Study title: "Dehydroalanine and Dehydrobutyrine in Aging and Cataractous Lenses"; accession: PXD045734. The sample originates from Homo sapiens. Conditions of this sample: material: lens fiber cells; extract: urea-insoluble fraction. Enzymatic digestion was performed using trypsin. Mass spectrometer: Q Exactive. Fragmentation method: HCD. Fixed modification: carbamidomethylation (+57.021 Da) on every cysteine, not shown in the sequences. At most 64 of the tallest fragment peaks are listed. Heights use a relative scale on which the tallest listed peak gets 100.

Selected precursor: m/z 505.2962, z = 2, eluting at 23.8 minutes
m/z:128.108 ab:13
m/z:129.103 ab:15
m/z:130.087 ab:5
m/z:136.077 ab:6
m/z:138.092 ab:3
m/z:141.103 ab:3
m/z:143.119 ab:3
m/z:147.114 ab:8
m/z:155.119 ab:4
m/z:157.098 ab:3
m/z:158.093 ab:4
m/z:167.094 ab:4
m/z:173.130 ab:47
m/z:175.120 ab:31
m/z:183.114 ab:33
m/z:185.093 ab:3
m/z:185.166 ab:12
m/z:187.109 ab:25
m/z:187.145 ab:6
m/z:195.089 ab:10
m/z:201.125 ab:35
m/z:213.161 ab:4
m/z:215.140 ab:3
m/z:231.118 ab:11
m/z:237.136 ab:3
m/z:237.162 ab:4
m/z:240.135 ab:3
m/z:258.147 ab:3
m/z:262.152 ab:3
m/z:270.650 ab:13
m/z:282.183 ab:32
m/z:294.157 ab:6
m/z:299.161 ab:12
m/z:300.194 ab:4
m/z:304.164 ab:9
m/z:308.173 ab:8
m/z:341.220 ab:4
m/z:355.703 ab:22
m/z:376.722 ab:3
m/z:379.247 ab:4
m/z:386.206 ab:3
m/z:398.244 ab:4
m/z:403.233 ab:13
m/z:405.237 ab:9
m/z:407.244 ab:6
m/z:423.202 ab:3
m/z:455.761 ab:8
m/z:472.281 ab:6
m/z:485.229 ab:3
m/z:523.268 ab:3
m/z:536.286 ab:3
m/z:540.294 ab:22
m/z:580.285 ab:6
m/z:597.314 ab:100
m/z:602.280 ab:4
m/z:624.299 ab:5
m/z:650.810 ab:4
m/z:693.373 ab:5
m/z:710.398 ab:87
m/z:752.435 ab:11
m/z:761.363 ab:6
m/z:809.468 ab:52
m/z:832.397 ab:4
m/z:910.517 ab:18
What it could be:
- VTVLGHVQ(deam)R (high)
PTMs: deamidation on Q8; Formula: C44H76N14O13; Monoisotopic mass: 1008.5716 Da; Explained intensity: 77%; Cleavages seen: 8 of 8; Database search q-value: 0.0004; Observed mass: 1008.578 Da; Order not fixed by the main ion series: none
Peak annotations:
175.120: y_1+
304.164: y_2+
403.233: y_3+
540.294: y_4+
270.650: y_4++
597.314: y_5+
299.161: y_5++
710.398: y_6+
355.703: y_6++
809.468: y_7+
405.237: y_7++
910.517: y_8+
455.761: y_8++
201.125: b_2+
300.194: b_3+
158.093: y_1-NH3+
386.206: y_3-NH3+
523.268: y_4-NH3+
580.285: y_5-NH3+
693.373: y_6-NH3+
183.114: b_2-H2O+
282.183: b_3-H2O+
173.130: a_2+
167.094: int. GH-CO
185.166: int. VL-CO
195.089: int. GH
213.161: int. VL
237.136: int. HV
294.157: int. GHV
308.173: int. LGH
407.244: int. VLGH
423.202: int. GHVQ(deam)